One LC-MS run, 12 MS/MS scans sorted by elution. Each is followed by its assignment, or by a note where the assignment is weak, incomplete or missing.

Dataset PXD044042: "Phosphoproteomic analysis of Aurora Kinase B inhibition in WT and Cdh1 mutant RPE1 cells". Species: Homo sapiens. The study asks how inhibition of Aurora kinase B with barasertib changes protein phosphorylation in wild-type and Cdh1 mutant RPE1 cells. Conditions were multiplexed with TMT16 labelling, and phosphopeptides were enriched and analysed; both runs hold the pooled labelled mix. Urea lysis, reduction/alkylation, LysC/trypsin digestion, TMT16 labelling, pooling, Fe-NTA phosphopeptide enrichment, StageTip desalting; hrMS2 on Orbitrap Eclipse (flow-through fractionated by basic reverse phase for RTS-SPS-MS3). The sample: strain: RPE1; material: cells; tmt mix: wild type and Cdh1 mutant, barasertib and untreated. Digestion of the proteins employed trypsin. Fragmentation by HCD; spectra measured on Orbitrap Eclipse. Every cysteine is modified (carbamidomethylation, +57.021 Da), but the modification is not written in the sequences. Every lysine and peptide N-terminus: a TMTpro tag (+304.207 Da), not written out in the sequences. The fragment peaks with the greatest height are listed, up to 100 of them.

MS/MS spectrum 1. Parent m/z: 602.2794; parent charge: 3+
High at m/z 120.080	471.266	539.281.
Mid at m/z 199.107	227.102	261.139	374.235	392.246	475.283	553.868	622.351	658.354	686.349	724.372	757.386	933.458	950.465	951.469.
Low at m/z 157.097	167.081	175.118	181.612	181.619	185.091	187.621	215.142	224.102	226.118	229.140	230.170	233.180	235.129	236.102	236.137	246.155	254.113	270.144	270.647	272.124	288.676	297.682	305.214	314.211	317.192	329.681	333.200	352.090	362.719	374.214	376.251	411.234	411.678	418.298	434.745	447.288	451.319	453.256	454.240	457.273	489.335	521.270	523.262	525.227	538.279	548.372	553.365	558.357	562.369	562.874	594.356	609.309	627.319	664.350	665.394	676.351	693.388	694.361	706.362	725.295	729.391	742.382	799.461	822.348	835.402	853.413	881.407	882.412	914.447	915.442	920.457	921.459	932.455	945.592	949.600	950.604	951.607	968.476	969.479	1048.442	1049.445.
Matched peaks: y1 +R 175.118 | y2 +A 246.155 | y3 +A 317.192 | y4 +G 374.214 | y5 +P 471.266 | y5++ 236.137 | y7 +SS[+79.9663] 725.295 | y8 +P 822.348 | y8++ 411.678 | y10 +PE 1048.442 | b1 +S 392.246 | b2 +M[+15.9949] 539.281 | b3 +F 686.349 | b4 +A 757.386 | y5-NH3 454.240 | y6-H3PO4++ 270.647 | y7-H3PO4 627.319 | y8-H3PO4 724.372 | y9-H3PO4 853.413 | y10-H3PO4 950.465 | b2-CH4SO 475.283 | b2-H2O 521.270 | b3-CH4SO 622.351 | b4-CH4SO 693.388 | a3 658.354 | a4 729.391 | int(PS-CO) 157.097 | int(PS-H2O) 167.081 | int(PS) 185.091 | int(PE-CO) 199.107 | int(PGA) 226.118 | int(PE) 227.102 | int(PSS[+79.9663]) 352.090 | imm(F) 120.080 | cleaved tag 305.214
Rank 1: SM[+15.9949]FAPEPSS[+79.9663]PGAAR (0.95) or SM[+15.9949]FAPEPS[+79.9663]SPGAAR (0.05)

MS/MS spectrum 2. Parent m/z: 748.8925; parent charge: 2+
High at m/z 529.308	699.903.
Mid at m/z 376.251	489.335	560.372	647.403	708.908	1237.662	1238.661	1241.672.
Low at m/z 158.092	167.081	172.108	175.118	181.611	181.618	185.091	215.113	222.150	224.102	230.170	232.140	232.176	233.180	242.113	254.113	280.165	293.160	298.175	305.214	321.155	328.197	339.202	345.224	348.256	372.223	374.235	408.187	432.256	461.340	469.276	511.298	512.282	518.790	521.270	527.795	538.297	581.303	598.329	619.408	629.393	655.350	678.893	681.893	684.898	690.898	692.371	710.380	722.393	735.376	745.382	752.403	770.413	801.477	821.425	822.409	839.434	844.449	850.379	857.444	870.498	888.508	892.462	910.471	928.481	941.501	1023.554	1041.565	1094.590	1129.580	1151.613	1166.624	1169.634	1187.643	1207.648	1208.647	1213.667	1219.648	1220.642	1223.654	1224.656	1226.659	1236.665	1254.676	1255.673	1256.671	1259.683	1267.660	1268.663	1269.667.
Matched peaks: y1 +R 175.118 | y2 +G 232.140 | y3 +L 345.224 | y4 +S 432.256 | y5 +P 529.308 | y8 +PGS[+79.9663] 850.379 | b1 +A 376.251 | b2 +I 489.335 | b3 +A 560.372 | b4 +S 647.403 | b6 +PG 801.477 | y1-NH3 158.092 | y2-NH3 215.113 | y3-NH3 328.197 | y5-H2O 511.298 | y5-NH3 512.282 | y6-H3PO4 598.329 | y7-H3PO4 655.350 | y8-H3PO4 752.403 | y9-H3PO4 839.434 | y10-H3PO4 910.471 | y11-H3PO4 1023.554 | b4-H2O 629.393 | b7-H3PO4 870.498 | a1 348.256 | a2 461.340 | a4 619.408 | prec-H3PO4++ 699.903 | int(SP-H2O) 167.081 | int(SP) 185.091 | int(SPG-H2O) 224.102 | int(SPG) 242.113 | int(PSL-H2O) 280.165 | int(PSL) 298.175 | cleaved tag 305.214
Rank 1: AIASPGS[+79.9663]PSLGR (0.99)

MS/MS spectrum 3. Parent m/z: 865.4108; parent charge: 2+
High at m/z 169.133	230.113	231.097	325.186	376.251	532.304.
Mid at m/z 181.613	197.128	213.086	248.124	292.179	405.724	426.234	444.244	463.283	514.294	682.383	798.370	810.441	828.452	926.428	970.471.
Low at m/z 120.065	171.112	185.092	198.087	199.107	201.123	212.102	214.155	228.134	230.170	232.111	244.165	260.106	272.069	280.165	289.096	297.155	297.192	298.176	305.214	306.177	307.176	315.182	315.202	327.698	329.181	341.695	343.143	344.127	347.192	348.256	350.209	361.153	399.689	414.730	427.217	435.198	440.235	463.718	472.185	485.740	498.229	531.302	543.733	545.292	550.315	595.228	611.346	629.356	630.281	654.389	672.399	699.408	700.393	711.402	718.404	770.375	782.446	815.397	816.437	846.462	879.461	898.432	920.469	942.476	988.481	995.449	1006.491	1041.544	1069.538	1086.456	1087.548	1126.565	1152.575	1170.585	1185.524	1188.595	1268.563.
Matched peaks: y1 +T 120.065 | y2 +Q 248.124 | y3 +V 347.192 | y4 +P 444.244 | y5 +T 545.292 | b1 +A 376.251 | b2 +S 463.283 | b3 +S[+79.9663] 630.281 | b5 +PA 798.370 | b6 +Q 926.428 | b7 +C 1086.456 | b8 +V 1185.524 | y2-H2O 230.113 | y2-NH3 231.097 | y3-H2O 329.181 | y4-H2O 426.234 | y4-NH3 427.217 | b3-H3PO4 532.304 | b4-H3PO4 629.356 | b5-H3PO4 700.393 | b6-H3PO4 828.452 | b7-H3PO4 988.481 | b8-H3PO4 1087.548 | b9-H3PO4 1188.595 | b9-H2O 1268.563 | a1 348.256 | a5 770.375 | a6 898.432 | int(PV-CO) 169.133 | int(TP-CO) 171.112 | int(PV) 197.128 | int(TP) 199.107 | int(VT) 201.123 | int(VQ) 228.134 | int(CV-CO) 232.111 | int(CV) 260.106 | int(VTP-H2O) 280.165 | int(QC) 289.096 | int(PAQ) 297.155 | int(VTP) 298.176 | int(PVQ) 325.186 | int(CVT-H2O) 343.143 | int(CVT) 361.153 | cleaved tag 305.214
Rank 1: ASS[+79.9663]PAQCVTPVQT (0.99)

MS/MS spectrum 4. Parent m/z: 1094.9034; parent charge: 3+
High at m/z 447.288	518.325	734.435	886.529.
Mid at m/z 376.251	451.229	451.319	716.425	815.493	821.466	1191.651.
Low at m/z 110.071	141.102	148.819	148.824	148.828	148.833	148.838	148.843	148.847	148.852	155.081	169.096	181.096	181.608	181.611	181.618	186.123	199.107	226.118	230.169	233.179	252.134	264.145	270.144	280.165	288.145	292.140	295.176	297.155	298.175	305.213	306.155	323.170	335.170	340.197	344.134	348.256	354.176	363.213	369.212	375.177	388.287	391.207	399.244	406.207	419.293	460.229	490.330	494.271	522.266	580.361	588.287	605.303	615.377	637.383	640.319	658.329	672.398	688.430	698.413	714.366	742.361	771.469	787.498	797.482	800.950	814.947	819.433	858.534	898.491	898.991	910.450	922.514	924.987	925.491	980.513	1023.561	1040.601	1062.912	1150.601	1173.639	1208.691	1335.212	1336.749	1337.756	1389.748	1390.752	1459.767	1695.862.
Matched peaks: y1 +K 451.319 | y2 +E 580.361 | y3 +G 637.383 | y4 +P 734.435 | y5 +S 821.466 | y6 +T 922.514 | y7 +T 1023.561 | y9 +PA 1191.651 | y11 +PT 1389.748 | b1 +A 376.251 | b2 +A 447.288 | b3 +A 518.325 | b4 +P 615.377 | b5 +T 716.425 | b6 +V 815.493 | b7 +A 886.529 | b9 +PG 1040.601 | b11 +PA 1208.691 | b12 +Q 1336.749 | y9-H2O 1173.639 | y16-H3PO4++ 924.987 | b5-H2O 698.413 | b6-H2O 797.482 | b17-H3PO4++ 898.491 | a1 348.256 | a2 419.293 | a3 490.330 | a5 688.430 | a6 787.498 | a7 858.534 | int(AP-CO) 141.102 | int(PG) 155.081 | int(AP) 169.096 | int(PT-H2O) 181.096 | int(PT) 199.107 | int(QP) 226.118 | int(PGP) 252.134 | int(APT) 270.144 | int(PTV-H2O) 280.165 | int(PGH) 292.140 | int(PAQ) 297.155 | int(PTV) 298.175 | int(APGP) 323.170 | int(GPAQ) 354.176 | int(APTV) 369.212 | int(PGHV) 391.207 | int(PGPAQ) 451.229 | int(PAQPGH) 588.287 | imm(H) 110.071 | cleaved tag 305.213 | b17-H3PO4++ M+1 898.991 | b12 M+1 1337.756 | y11 M+1 1390.752
Rank 1: AAAPTVAPGPAQPGHVS[+79.9663]PTPATTSPGEK (0.99)

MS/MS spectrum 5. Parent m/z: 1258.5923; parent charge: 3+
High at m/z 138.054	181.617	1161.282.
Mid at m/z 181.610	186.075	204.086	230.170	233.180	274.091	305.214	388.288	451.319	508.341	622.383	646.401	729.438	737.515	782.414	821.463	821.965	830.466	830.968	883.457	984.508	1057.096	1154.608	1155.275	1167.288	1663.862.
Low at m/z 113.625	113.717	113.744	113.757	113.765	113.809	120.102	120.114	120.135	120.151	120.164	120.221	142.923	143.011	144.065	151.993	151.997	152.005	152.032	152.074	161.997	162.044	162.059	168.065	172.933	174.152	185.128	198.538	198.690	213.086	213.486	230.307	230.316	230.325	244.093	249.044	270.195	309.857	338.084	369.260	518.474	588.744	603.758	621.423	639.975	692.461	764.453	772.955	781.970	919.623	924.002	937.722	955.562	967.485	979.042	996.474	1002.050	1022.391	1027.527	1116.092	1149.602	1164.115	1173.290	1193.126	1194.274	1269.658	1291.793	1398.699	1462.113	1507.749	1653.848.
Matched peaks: y1 +K 451.319 | y2 +G 508.341 | y3 +N 622.383 | y4 +C 782.414 | y5 +T 883.457 | y6 +T 984.508 | y8 +GI 1154.608 | b1 +K 737.515 | b1++ 369.260 | y6-NH3 967.485 | b3-H3PO4 919.623 | b6-H3PO4 1291.793 | b6-H3PO4++ 646.401 | cleaved tag 305.214
Rank 1: KLS[+79.9663]SERPS[+79.9663]S[+79.9663]DGEGVVENGITTCNGK (0.55) or KLSS[+79.9663]ERPS[+79.9663]S[+79.9663]DGEGVVENGITTCNGK (0.30)

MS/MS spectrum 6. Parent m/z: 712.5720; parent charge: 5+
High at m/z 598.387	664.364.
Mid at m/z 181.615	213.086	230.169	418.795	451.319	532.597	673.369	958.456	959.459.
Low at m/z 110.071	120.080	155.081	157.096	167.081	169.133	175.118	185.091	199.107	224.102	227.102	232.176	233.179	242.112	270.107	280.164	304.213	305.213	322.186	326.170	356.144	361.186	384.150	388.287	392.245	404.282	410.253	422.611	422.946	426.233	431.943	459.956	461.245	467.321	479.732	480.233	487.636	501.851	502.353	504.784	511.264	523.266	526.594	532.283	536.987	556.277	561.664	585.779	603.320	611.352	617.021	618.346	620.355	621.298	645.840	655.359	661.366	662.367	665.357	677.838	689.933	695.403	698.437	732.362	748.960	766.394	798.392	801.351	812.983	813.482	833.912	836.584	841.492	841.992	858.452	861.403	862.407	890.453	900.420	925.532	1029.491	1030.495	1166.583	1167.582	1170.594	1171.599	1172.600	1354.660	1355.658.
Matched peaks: y1 +R 175.118 | y4 +GTQ 461.245 | y5 +A 532.283 | y6 +A 603.320 | y7 +E 732.362 | y8 +E 861.403 | y9 +P 958.456 | y9++ 479.732 | y10 +A 1029.491 | y13 +PDL 1354.660 | y13++ 677.838 | y17++ 890.453 | b1 +V 404.282 | b2 +K 836.584 | b2++ 418.795 | b3++ +P 467.321 | b10-H3PO4++ 812.983 | b11-H3PO4++ 841.492 | cleaved tag 305.213 | y9++ M+1 480.233 | b11-H3PO4++ M+1 841.992 | y9 M+1 959.459 | y10 M+1 1030.495
Rank 1: VKPPPS[+79.9663]PTTEGPSLQPDLAPEEAAGTQR (0.80) or VKPPPSPT[+79.9663]TEGPSLQPDLAPEEAAGTQR (0.10) or VKPPPSPTT[+79.9663]EGPSLQPDLAPEEAAGTQR (0.05)

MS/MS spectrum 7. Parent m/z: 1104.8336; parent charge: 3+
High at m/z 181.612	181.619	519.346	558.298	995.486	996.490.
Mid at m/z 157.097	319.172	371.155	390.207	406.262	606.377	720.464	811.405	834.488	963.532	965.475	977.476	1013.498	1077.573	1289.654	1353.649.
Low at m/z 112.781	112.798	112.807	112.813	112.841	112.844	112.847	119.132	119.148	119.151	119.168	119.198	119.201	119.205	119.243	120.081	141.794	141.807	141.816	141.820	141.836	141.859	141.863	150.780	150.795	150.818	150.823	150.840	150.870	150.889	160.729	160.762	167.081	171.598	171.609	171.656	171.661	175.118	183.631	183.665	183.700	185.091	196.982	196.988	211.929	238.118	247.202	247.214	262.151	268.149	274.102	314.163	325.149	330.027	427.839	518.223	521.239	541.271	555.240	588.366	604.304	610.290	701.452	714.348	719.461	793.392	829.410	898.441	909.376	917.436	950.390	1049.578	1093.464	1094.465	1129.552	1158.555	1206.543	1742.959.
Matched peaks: y1 +R 175.118 | y2 +S 262.151 | y3 +G 319.172 | y4 +A 390.207 | y6 +PA 558.298 | y9 +PSS[+79.9663] 909.376 | y11 +PS 1093.464 | b1 +T 406.262 | b2 +I 519.346 | b3 +S 606.377 | b4 +I 719.461 | b5 +D 834.488 | b6 +E 963.532 | b7 +N 1077.573 | b9 +M[+15.9949]E 1353.649 | y6-NH3 541.271 | y7-H3PO4++ 314.163 | y8-H3PO4 714.348 | y9-H3PO4 811.405 | y10-H3PO4 898.441 | y11-H3PO4 995.486 | y12-H3PO4 1158.555 | b3-H2O 588.366 | b4-H2O 701.452 | b9-CH4SO 1289.654 | a7 1049.578 | int(TGD) 274.102 | int(PTGD) 371.155 | int(PTGDF) 518.223 | int(PSPTGD) 555.240 | imm(F) 120.081 | b4 M+1 720.464 | y11-H3PO4 M+1 996.490 | y11 M+1 1094.465
Rank 1: TISIDENM[+15.9949]EPSPTGDFYPSPSS[+79.9663]PAAGSR isolated at M+2 (0.85) or TISIDENM[+15.9949]EPSPTGDFYPSPS[+79.9663]SPAAGSR isolated at M+2 (0.10)

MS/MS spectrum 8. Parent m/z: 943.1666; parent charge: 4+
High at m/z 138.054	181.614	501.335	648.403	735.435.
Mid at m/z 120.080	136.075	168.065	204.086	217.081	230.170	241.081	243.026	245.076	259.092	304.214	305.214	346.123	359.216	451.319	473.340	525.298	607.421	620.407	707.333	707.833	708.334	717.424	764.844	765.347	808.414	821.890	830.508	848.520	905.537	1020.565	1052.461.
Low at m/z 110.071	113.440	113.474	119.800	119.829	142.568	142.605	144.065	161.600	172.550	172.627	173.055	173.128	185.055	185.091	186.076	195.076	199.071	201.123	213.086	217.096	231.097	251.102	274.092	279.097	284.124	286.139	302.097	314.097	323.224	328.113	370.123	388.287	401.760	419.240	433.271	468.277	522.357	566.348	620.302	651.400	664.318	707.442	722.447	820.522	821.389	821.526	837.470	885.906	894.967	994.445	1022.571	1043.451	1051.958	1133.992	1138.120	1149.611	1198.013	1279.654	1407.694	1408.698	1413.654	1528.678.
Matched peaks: y1 +K 451.319 | y2 +R 607.421 | y2++ 304.214 | y3 +D 722.447 | y4 +D 837.470 | y4++ 419.240 | b2 +PV 501.335 | b3 +F 648.403 | b4 +S 735.435 | b5 +I 848.520 | b6 +G 905.537 | b7 +D 1020.565 | b8 +E 1149.611 | b10 +EE 1407.694 | y8-H3PO4++ 620.302 | y10-H3PO4 1413.654 | y10-H3PO4++ 707.333 | y11-H3PO4 1528.678 | y11-H3PO4++ 764.844 | y12-H3PO4++ 821.389 | y13-H3PO4++ 885.906 | b4-H2O 717.424 | b5-H2O 830.508 | a2 473.340 | a3 620.407 | a4 707.442 | a5 820.522 | int(IGD) 286.139 | int(GDE) 302.097 | int(TDE-H2O) 328.113 | int(TDE) 346.123 | imm(F) 120.080 | imm(Y) 136.075 | cleaved tag 305.214 | y11-H3PO4++ M+1 765.347 | b10 M+1 1408.698
Rank 1: PVFSIGDEEEYDTDEIDSSS[+79.9663]MSDDDRK (0.45) or PVFSIGDEEEYDTDEIDSSSMS[+79.9663]DDDRK (0.35) or PVFSIGDEEEYDTDEIDS[+79.9663]SSMSDDDRK (0.10) or PVFSIGDEEEYDTDEIDSS[+79.9663]SMSDDDRK (0.05)

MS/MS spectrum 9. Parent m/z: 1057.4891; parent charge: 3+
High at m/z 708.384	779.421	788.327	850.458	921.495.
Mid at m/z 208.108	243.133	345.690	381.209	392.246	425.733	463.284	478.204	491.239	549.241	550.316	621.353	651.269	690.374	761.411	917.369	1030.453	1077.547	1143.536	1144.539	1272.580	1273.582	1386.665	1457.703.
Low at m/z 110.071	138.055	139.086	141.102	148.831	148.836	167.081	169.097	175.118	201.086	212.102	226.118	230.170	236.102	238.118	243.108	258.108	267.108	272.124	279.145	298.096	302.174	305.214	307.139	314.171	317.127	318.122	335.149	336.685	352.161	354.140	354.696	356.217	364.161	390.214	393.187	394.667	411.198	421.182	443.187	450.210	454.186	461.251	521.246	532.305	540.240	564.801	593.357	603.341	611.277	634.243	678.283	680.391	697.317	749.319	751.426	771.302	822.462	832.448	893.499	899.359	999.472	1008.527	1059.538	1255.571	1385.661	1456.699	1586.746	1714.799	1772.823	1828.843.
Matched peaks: y1 +R 175.118 | y2 +C 335.149 | y4 +GV 491.239 | y5 +C 651.269 | y6 +H 788.327 | y6++ 394.667 | y7 +E 917.369 | y8 +L 1030.453 | y9 +L 1143.536 | y11 +LE 1385.661 | y12 +A 1456.699 | b1 +S 392.246 | b2 +A 463.284 | b3 +S 550.316 | b4 +A 621.353 | b5 +S 708.384 | b6 +A 779.421 | b7 +A 850.458 | b8 +A 921.495 | b9 +S 1008.527 | b11 +S[+79.9663]P 1272.580 | y2-NH3 318.122 | y5-NH3 634.243 | y6-NH3 771.302 | y7-H2O 899.359 | b3-H2O 532.305 | b4-H2O 603.341 | b5-H2O 690.374 | b6-H2O 761.411 | b7-H2O 832.448 | b10-H3PO4 1077.547 | a4 593.357 | a5 680.391 | a6 751.426 | a7 822.462 | a8 893.499 | int(PA-CO) 141.102 | int(PA) 169.097 | int(AE) 201.086 | int(PAG) 226.118 | int(AGGG) 243.108 | int(LE) 243.133 | int(GAE) 258.108 | int(EH) 267.108 | int(AEA) 272.124 | int(HC) 298.096 | int(EAL) 314.171 | int(CGV) 317.127 | int(LEL) 356.217 | int(PAGGGA) 411.198 | int(HCGV) 454.186 | imm(H) 110.071 | cleaved tag 305.214 | y9 M+1 1144.539 | b11 M+1 1273.582 | y11 M+1 1386.665 | y12 M+1 1457.703
Rank 1: SASASAAASS[+79.9663]PAGGGAEALELLEHCGVCR (0.98)

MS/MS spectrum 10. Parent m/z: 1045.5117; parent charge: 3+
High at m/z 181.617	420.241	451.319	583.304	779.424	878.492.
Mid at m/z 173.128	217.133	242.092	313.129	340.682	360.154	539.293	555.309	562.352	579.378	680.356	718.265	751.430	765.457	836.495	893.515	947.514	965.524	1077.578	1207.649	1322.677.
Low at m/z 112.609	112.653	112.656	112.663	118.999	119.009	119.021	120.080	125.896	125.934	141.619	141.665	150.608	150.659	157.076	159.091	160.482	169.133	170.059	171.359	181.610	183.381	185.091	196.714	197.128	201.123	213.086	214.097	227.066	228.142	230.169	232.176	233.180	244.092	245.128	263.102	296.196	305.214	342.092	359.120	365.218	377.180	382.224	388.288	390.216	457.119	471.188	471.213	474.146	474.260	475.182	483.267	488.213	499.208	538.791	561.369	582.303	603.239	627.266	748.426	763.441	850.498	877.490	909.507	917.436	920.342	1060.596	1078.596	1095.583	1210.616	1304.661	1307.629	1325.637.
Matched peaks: y1 +K 451.319 | y2 +Q 579.378 | y3 +W 765.457 | y4 +A 836.495 | y5 +G 893.515 | y6 +W[+15.9949] 1095.583 | y7 +D 1210.616 | y8 +D 1325.637 | b1 +D 420.241 | b2 +Y 583.304 | b3 +P 680.356 | b4 +V 779.424 | b5 +V 878.492 | b6 +S 965.524 | b8 +IE 1207.649 | b9 +D 1322.677 | y2-H2O 561.369 | y2-NH3 562.352 | y3-NH3 748.426 | y8-H2O 1307.629 | b6-H2O 947.514 | b7-H2O 1060.596 | b9-H2O 1304.661 | a2 555.309 | a4 751.430 | a5 850.498 | int(PV-CO) 169.133 | int(SI-CO) 173.128 | int(DP-CO) 185.091 | int(PV) 197.128 | int(SI) 201.123 | int(DP) 213.086 | int(PF-CO) 217.133 | int(DQ) 244.092 | int(PF) 245.128 | int(FD) 263.102 | int(PVV) 296.196 | int(DQD) 359.120 | int(DPF) 360.154 | int(DQDD) 474.146 | int(DPFD) 475.182 | int(PFDQ) 488.213 | int(PFDQD) 603.239 | int(PFDQDD) 718.265 | imm(F) 120.080 | imm(W) 159.091 | cleaved tag 305.214
Rank 1: DYPVVSIEDPFDQDDW[+15.9949]GAWQK (0.75)

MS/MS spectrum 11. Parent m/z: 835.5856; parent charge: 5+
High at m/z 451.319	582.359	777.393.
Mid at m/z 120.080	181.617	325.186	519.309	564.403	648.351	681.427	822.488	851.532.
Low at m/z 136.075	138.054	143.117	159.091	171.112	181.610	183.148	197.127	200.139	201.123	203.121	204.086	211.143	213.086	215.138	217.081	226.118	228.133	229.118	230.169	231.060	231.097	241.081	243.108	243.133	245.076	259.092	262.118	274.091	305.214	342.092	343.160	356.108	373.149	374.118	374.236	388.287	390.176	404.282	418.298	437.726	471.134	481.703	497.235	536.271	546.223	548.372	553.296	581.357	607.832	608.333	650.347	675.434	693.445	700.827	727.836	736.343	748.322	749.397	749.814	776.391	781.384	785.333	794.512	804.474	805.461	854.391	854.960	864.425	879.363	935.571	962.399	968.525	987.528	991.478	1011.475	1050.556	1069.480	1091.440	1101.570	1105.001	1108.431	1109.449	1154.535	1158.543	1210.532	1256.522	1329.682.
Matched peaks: y1 +K 451.319 | y2 +M 582.359 | y3 +V 681.427 | y4 +L 794.512 | y5 +G 851.532 | b1 +V 404.282 | b2 +D 519.309 | b3 +E 648.351 | b4 +E 777.393 | b6 +PL 987.528 | b7 +N 1101.570 | b9 +LD 1329.682 | b18++ 1210.532 | b16-H3PO4++ 1069.480 | b17-H3PO4++ 1105.001 | a4 749.397 | int(AV-CO) 143.117 | int(AV) 171.112 | int(PL-CO) 183.148 | int(LN-CO) 200.139 | int(LD-CO) 201.123 | int(PL) 211.143 | int(DE-CO) 217.081 | int(LN) 228.133 | int(LD) 229.118 | int(DD) 231.060 | int(EE-CO) 231.097 | int(EE-H2O) 241.081 | int(DE) 245.076 | int(EE) 259.092 | int(PLN) 325.186 | int(NLD) 343.160 | int(DEE-H2O) 356.108 | int(WGE) 373.149 | int(DEE) 374.118 | int(PLNLD) 553.296 | imm(W) 159.091 | cleaved tag 305.214
Rank 1: VDEEPLNLDWGEDHDS[+79.9663]ALDEEEDDAVGLVMK isolated at M+1 (0.99)

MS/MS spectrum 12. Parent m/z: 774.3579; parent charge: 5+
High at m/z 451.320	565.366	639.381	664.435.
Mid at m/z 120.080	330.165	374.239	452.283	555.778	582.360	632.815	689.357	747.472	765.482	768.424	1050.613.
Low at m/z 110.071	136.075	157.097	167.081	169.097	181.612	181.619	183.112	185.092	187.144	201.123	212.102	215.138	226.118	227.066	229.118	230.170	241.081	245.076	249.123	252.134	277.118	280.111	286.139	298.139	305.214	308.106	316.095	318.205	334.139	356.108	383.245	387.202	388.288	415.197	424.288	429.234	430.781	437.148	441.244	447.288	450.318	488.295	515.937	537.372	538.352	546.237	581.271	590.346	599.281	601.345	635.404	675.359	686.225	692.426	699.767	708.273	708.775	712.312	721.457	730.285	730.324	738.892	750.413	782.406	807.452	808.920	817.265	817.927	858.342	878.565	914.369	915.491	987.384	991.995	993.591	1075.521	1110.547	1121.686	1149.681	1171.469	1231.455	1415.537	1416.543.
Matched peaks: y1 +K 451.320 | y2 +M 582.360 | y3 +G 639.381 | y4 +E 768.424 | y5 +F 915.491 | y6 +C 1075.521 | b1 +F 452.283 | b2 +I 565.366 | b3 +V 664.435 | b4 +T 765.482 | b5 +L 878.565 | b6 +D 993.591 | b7 +G 1050.613 | b8 +V 1149.681 | y4-H2O 750.413 | b4-H2O 747.472 | a1 424.288 | a2 537.372 | a8 1121.686 | int(GV) 157.097 | int(VT-H2O) 183.112 | int(TL-CO) 187.144 | int(VT) 201.123 | int(TL) 215.138 | int(ED-H2O) 227.066 | int(LD) 229.118 | int(ED) 245.076 | int(FE-CO) 249.123 | int(PPG) 252.134 | int(FE) 277.118 | int(CF-CO) 280.111 | int(LDG) 286.139 | int(CF) 308.106 | int(TLD) 330.165 | int(FEG) 334.139 | int(PPGY) 415.197 | int(VTLD) 429.234 | int(CFE) 437.148 | int(PPGYM) 546.237 | imm(F) 120.080 | imm(Y) 136.075 | cleaved tag 305.214
Rank 1: FIVTLDGVPS[+79.9663]PPGYMSDQEEDMCFEGMK (0.85) or FIVTLDGVPSPPGYMS[+79.9663]DQEEDMCFEGMK (0.05)